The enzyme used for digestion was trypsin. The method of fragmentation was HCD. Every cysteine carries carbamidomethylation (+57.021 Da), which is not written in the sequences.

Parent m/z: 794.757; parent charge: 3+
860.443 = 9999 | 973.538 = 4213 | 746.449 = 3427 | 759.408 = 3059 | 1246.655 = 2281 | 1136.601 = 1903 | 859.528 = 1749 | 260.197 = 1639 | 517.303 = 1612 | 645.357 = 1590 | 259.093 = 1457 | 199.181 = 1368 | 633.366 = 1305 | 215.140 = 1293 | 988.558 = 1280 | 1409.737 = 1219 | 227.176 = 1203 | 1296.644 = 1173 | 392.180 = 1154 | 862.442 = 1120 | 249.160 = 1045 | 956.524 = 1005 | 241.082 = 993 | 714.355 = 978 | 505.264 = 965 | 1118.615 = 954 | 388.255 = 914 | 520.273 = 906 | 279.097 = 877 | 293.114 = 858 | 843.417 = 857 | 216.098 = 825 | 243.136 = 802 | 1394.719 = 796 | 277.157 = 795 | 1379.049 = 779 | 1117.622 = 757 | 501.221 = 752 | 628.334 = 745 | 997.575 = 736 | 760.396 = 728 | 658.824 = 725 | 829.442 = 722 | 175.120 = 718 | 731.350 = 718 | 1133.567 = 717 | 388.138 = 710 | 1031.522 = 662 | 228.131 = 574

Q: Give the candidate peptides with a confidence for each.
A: IKDYLLLEEEYITNQEQIK
Confidence: high

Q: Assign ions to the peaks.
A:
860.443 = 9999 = y7 | 973.538 = 4213 = y8 | 746.449 = 3427 = b6 | 759.408 = 3059 = y6 | 1246.655 = 2281 = b10 | 1136.601 = 1903 = y9 | 859.528 = 1749 = b7 | 260.197 = 1639 = y2 | 517.303 = 1612 = y4 | 645.357 = 1590 = y5 | 259.093 = 1457 = int EE | 199.181 = 1368 = int LL-CO | 633.366 = 1305 = b5 | 215.140 = 1293 = int IT | 988.558 = 1280 = b8 | 1409.737 = 1219 = b11 | 227.176 = 1203 = int LL | 1296.644 = 1173 = ? | 392.180 = 1154 = int DYL | 862.442 = 1120 = ? | 249.160 = 1045 = int YL-CO | 956.524 = 1005 = ? | 241.082 = 993 = int EE-H2O | 714.355 = 978 = ? | 505.264 = 965 = int DYLL | 1118.615 = 954 = ? | 388.255 = 914 = y3 | 520.273 = 906 = b4 | 279.097 = 877 = int DY | 293.114 = 858 = int EY | 843.417 = 857 = y7-NH3 | 216.098 = 825 = int TN | 243.136 = 802 = int LE | 1394.719 = 796 = ? | 277.157 = 795 = int YL | 1379.049 = 779 = ? | 1117.622 = 757 = b9 | 501.221 = 752 = int LEEE | 628.334 = 745 = y5-NH3 | 997.575 = 736 = ? | 760.396 = 728 = ? | 658.824 = 725 = ? | 829.442 = 722 = ? | 175.120 = 718 = ? | 731.350 = 718 = ? | 1133.567 = 717 = ? | 388.138 = 710 = int EEE | 1031.522 = 662 = ? | 228.131 = 574 = ?

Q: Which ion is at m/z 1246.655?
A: Ion b10 is the peak at m/z 1246.655: the first 10 residues (IKDYLLLEEE), charge 1+.

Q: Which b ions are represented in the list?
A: b4, b5, b6, b7, b8, b9, b10 and b11.

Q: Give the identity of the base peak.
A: Identity of m/z 860.443: y7 - the last 7 residues (TNQEQIK), charge 1+.